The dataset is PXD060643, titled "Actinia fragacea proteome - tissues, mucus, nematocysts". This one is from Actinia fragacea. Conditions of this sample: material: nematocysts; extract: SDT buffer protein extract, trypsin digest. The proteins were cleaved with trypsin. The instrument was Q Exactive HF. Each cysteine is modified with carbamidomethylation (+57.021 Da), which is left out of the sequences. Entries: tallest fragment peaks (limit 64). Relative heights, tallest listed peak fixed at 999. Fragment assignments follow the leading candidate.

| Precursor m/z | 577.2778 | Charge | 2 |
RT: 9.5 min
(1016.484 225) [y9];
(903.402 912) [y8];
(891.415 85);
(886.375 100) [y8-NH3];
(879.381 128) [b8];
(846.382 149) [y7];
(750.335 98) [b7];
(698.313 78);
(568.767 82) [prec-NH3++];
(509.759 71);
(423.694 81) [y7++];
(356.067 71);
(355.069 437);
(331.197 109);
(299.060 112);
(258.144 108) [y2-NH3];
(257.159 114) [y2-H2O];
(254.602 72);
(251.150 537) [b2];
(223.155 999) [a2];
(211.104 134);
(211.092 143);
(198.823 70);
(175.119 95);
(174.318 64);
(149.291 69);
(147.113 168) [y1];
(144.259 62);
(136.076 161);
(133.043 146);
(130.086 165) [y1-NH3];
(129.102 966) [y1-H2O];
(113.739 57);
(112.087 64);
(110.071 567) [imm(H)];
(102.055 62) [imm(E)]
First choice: HIGPSEEEQK
Confidence in the match: 0.99
Modifications: none
Molecular formula: C48H76N14O19
Calculated monoisotopic mass: 1152.5411 Da
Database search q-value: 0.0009
Order not fixed by the main ion series: P4-E7